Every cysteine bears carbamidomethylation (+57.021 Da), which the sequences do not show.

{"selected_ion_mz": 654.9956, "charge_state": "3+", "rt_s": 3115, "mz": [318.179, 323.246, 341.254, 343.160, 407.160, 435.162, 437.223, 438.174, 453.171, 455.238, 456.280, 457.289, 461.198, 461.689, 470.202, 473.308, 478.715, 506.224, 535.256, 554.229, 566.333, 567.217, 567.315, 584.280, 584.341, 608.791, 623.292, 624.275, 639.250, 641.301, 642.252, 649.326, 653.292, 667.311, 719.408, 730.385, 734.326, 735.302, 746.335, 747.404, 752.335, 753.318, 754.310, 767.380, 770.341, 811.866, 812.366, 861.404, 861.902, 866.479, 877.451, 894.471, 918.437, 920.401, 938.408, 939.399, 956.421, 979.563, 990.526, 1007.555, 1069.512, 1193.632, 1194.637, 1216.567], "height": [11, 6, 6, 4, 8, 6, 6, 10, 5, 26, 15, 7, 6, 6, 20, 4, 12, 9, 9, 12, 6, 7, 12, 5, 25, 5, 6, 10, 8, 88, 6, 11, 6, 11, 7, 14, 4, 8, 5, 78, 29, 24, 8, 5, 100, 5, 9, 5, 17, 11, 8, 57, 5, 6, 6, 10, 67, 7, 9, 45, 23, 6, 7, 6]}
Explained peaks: 318.179 is y3+, 323.246 is b3-H2O+, 341.254 is b3+, 343.160 is int(VN[Deamidated]Q), 437.223 is y4-H2O+, 438.174 is int(GEHN), 453.171 is int(EGEH), 455.238 is y4+, 456.280 is b4+, 470.202 is y8-NH3++, 478.715 is y8++, 506.224 is int(VN[Deamidated]QY), 535.256 is y9++, 566.333 is b5-H2O+, 567.315 is b5-NH3+, 584.280 is y5+, 584.341 is b5+, 608.791 is y10++, 623.292 is y6-H2O+, 624.275 is y6-NH3+, 641.301 is y6+, 649.326 is prec-NH3+++, 719.408 is a6+, 730.385 is b6-NH3+, 747.404 is b6+, 752.335 is y7-H2O+, 753.318 is y7-NH3+, 770.341 is y7+, 811.866 is y13++, 812.366 is y13++ M+1, 861.404 is y14++, 866.479 is a7+, 877.451 is b7-NH3+, 894.471 is b7+, 938.408 is y8-H2O+, 939.399 is y8-NH3+, 956.421 is y8+, 979.563 is a8+, 990.526 is b8-NH3+, 1007.555 is b8+, 1069.512 is y9+, 1193.632 is b9+, 1194.637 is b9+ M+1, 1216.567 is y10+
Match: KLVN[Deamidated]QYFLWEGEHNGK
Conf.: high
Could also be: none in contention
Modifications: deamidation on N4; Elemental formula: C91H131N23O26; Precursor error: +0.7 ppm; Share of listed intensity explained: 85%; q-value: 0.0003; Neutral mass: 1961.965 Da; Order not shown by the fragments: K1-L2, N14-K16

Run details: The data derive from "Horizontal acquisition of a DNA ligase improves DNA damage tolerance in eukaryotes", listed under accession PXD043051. organism=Adineta vaga. Conditions of this sample: material: whole animal soluble protein extract. Proteins were cut into peptides with trypsin. Note that the instrument was timsTOF Pro.